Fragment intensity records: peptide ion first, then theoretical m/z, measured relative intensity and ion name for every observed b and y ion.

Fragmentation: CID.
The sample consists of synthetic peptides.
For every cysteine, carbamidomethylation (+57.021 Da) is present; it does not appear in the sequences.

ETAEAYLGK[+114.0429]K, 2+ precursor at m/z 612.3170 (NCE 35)
231.10	3	b_2
302.13	4	b_3
389.25	12	y_2
397.23	1	y_6++
431.18	6	b_4
446.27	98	y_3
461.75	5	y_7++
497.27	30	y_8++
502.21	9	b_5
547.80	11	y_9++
559.36	84	y_4
665.28	10	b_6
722.42	100	y_5
778.36	12	b_7
793.46	75	y_6
835.38	2	b_8
922.50	20	y_7
993.54	19	y_8
1077.52	10	b_9

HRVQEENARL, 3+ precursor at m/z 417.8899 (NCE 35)
147.59	7	b_2++
261.15	52	b_4++
288.20	15	y_2
294.17	33	b_2
325.67	93	b_5++
359.24	37	y_3
390.19	70	b_6++
393.24	15	b_3
447.21	41	b_7++
473.28	100	y_4
479.75	7	y_8++
482.73	19	b_8++
521.29	15	b_4
557.80	74	y_9++
560.78	15	b_9++
602.33	63	y_5
650.34	7	b_5
731.37	26	y_6
859.43	4	y_7
958.50	4	y_8

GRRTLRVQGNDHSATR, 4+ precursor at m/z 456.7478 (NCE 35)
175.12	4	y_1
185.62	1	b_3++
195.46	3	b_5+++
276.17	2	y_2
286.15	8	y_5++
347.20	12	y_3
362.18	1	y_10+++
370.74	2	b_6++
380.22	3	b_10+++
400.69	1	y_7++
418.57	100	b_11+++
429.20	5	y_8++
434.24	46	y_4
464.25	29	b_12+++
484.30	3	b_8++
485.59	1	y_13+++
493.23	11	y_9++
512.81	2	b_9++
516.94	3	b_14+++
537.62	6	y_14+++
550.62	4	b_15+++
569.83	13	b_10++
571.29	24	y_5
584.36	1	b_5
589.65	2	y_15+++
627.34	13	b_11++
695.87	1	b_12++
727.88	2	y_13++

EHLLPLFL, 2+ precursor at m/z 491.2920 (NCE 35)
267.11	2	b_2
279.17	31	y_2
380.19	13	b_3
392.25	4	y_3
425.74	100	b_7++
602.39	2	y_5
703.41	30	b_6
850.48	48	b_7

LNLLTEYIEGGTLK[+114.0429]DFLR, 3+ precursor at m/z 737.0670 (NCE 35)
228.13	13	b_2
288.20	1	y_2
341.22	21	b_3
396.72	1	y_5++
435.27	4	y_3
453.26	3	y_6++
454.30	7	b_4
503.79	3	y_7++
532.30	2	y_8++
550.30	9	y_4
555.35	3	b_5
560.81	7	y_9++
625.33	9	y_10++
681.87	8	y_11++
684.39	3	b_6
763.40	22	y_12++
792.44	7	y_5
827.93	20	y_13++
830.45	3	b_14++
847.46	2	b_7
878.45	75	y_14++
905.52	2	y_6
934.99	37	y_15++
960.54	2	b_8
961.50	2	b_16++
991.53	100	y_16++
1006.57	1	y_7
1018.04	1	b_17++
1048.55	13	y_17++
1063.59	2	y_8
1089.58	2	b_9
1120.61	5	y_9
1249.65	3	y_10

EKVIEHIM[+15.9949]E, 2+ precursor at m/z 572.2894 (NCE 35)
235.65	3	b_4++
258.14	13	b_2
295.10	33	y_2
300.17	3	b_5++
357.21	27	b_3
408.18	27	y_3
425.25	20	b_7++
443.72	30	y_7++
470.30	27	b_4
498.76	100	b_8++
507.77	60	y_8++
545.24	87	y_4
599.34	13	b_5
674.28	63	y_5
736.40	37	b_6
787.37	83	y_6
849.48	33	b_7
886.43	97	y_7
996.52	23	b_8
1014.53	7	y_8

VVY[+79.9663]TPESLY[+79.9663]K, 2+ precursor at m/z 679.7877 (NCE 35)
199.14	4	b_2
390.14	8	y_2
408.68	1	y_6++
442.17	48	b_3
459.20	1	y_7++
503.23	5	y_3
543.22	21	b_4
580.72	10	y_8++
590.26	21	y_4
630.25	30	y_9++
640.27	7	b_5
719.30	2	y_5
769.32	10	b_6
816.35	53	y_6
856.35	3	b_7
917.40	67	y_7
969.43	4	b_8
1160.43	100	y_8
1212.46	4	b_9
1259.50	2	y_9

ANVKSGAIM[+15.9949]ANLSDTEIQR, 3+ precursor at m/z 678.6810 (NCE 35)
285.16	2	b_3
303.18	10	y_2
314.67	1	b_7++
371.22	2	b_8++
413.25	17	b_4
416.26	20	y_3
424.71	2	y_7++
444.73	6	b_9++
480.25	6	b_10++
481.25	6	y_8++
500.28	8	b_5
537.27	17	b_11++
538.27	13	y_9++
545.30	17	y_4
557.30	6	b_6
573.79	12	y_10++
593.82	71	b_12++
628.34	24	b_7
637.33	27	b_13++
646.35	27	y_5
647.31	21	y_11++
694.85	12	b_14++
703.85	8	y_12++
739.37	1	y_13++
741.43	16	b_8
745.37	9	b_15++
761.38	38	y_6
767.88	4	y_14++
809.89	12	b_16++
811.40	23	y_15++
848.41	100	y_7
866.43	16	b_17++
875.44	2	y_16++
888.46	12	b_9
924.98	6	y_17++
930.46	21	b_18++
959.50	8	b_10
961.49	17	y_8
982.00	1	y_18++
1073.54	7	b_11
1075.54	7	y_9
1146.57	5	y_10
1186.62	1	b_12

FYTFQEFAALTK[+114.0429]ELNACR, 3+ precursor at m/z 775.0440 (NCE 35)
311.14	15	b_2
317.16	2	y_5++
335.15	8	y_2
381.68	2	y_6++
406.19	11	y_3
412.19	8	b_3
502.75	8	y_7++
520.23	25	y_4
559.26	2	b_4
633.31	16	y_5
645.34	14	y_10++
680.85	14	y_11++
687.31	10	b_5
754.39	25	y_12++
762.36	16	y_6
781.39	1	b_12++
816.36	5	b_6
818.91	15	y_13++
845.91	3	b_13++
882.94	44	y_14++
902.45	4	b_14++
956.47	33	y_15++
963.42	4	b_7
994.99	3	b_16++
1004.49	9	y_7
1007.00	100	y_16++
1034.46	5	b_8
1075.01	1	b_17++
1088.53	15	y_17++
1105.50	10	b_9
1218.58	5	b_10
1289.66	3	y_10
1319.63	1	b_11

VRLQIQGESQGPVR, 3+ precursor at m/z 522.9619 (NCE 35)
175.12	8	y_1
185.13	4	b_3++
186.12	2	y_3++
249.16	2	b_4++
256.18	4	b_2
274.19	2	y_2
278.66	2	y_5++
305.71	13	b_5++
322.18	17	y_6++
369.26	50	b_3
371.24	31	y_3
386.70	5	y_7++
398.25	8	b_7++
415.21	14	y_8++
428.26	100	y_4
462.77	60	b_8++
479.24	24	y_9++
497.32	47	b_4
506.28	33	b_9++
535.78	5	y_10++
556.32	35	y_5
570.31	76	b_10++
598.82	34	b_11++
599.81	5	y_11++
610.40	32	b_5
643.35	55	y_6
647.35	1	b_12++
656.35	7	y_12++
696.88	31	b_13++
738.46	26	b_6
772.39	6	y_7
795.48	5	b_7
829.42	51	y_8
924.53	11	b_8
957.47	4	y_9
1011.56	2	b_9

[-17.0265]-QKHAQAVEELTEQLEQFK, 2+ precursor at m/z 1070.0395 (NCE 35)
377.19	2	b_3
422.24	12	y_3
448.23	19	b_4
502.74	2	b_9++
551.28	18	y_4
559.29	18	b_10++
576.29	22	b_5
632.82	1	y_10++
647.33	36	b_6
664.37	23	y_5
674.33	2	b_12++
697.35	2	y_11++
738.36	5	b_13++
746.39	56	b_7
782.40	1	y_13++
792.43	26	y_6
794.90	6	b_14++
846.43	2	y_14++
859.42	13	b_15++
875.44	36	b_8
881.95	1	y_15++
921.47	32	y_7
923.45	22	b_16++
950.48	92	y_16++
996.99	22	b_17++
1004.48	47	b_9
1014.52	3	y_17++
1022.52	72	y_8
1117.56	46	b_10
1135.60	51	y_9
1218.61	22	b_11
1264.64	53	y_10
1347.65	31	b_12
1393.68	100	y_11
1475.71	23	b_13
1492.75	58	y_12
1563.79	57	y_13
1588.80	23	b_14
1691.85	22	y_14
1717.84	23	b_15
1762.89	22	y_15
1845.90	9	b_16

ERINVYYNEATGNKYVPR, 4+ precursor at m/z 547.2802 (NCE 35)
175.12	2	y_1
272.17	4	y_2
278.49	1	y_7+++
306.68	6	b_5++
331.70	1	y_5++
371.24	3	y_3
388.72	26	y_6++
417.24	14	y_7++
467.76	9	y_8++
469.74	25	b_7++
471.24	37	y_12+++
503.28	41	y_9++
513.28	11	b_4
525.59	37	y_13+++
526.76	17	b_8++
534.30	11	y_4
558.61	4	y_14+++
567.80	12	y_10++
591.28	25	b_9++
596.63	2	y_15+++
605.96	4	b_15+++
612.35	39	b_5
624.82	48	y_11++
626.80	5	b_10++
634.32	2	y_16+++
638.98	6	b_16+++
662.40	3	y_5
671.33	3	b_17+++
677.33	3	b_11++
686.36	2	y_17+++
705.84	2	b_12++
706.35	100	y_12++
762.86	1	b_13++
775.41	14	b_6
776.44	6	y_6
787.88	35	y_13++
826.90	2	b_14++
837.42	1	y_14++
908.44	3	b_15++
938.47	3	b_7

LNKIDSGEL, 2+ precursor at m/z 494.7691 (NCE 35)
228.13	20	b_2
235.16	2	b_4++
261.14	6	y_2
292.67	1	b_5++
318.17	9	y_3
336.19	3	b_6++
356.23	18	b_3
364.70	5	b_7++
381.21	6	y_7++
405.20	33	y_4
429.22	83	b_8++
438.23	14	y_8++
469.31	38	b_4
520.22	22	y_5
584.34	53	b_5
633.31	37	y_6
671.37	18	b_6
728.39	14	b_7
761.40	69	y_7
857.44	100	b_8
875.45	34	y_8

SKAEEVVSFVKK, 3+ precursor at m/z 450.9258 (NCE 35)
147.11	3	y_1
187.64	2	y_3++
216.13	7	b_2
261.18	3	y_4++
273.13	1	b_5++
275.21	3	y_2
287.17	2	b_3
304.69	15	y_5++
322.67	4	b_6++
354.23	18	y_6++
372.20	3	b_7++
374.28	10	y_3
403.76	8	y_7++
415.72	5	b_8++
416.21	5	b_4
468.28	5	y_8++
521.34	16	y_4
532.80	6	y_9++
538.78	3	b_10++
545.26	15	b_5
568.32	100	y_10++
602.83	2	b_11++
608.38	68	y_5
632.37	3	y_11++
644.33	46	b_6
707.45	18	y_6
743.39	9	b_7
806.51	2	y_7
830.43	2	b_8
935.56	1	y_8
977.49	1	b_9
1076.56	3	b_10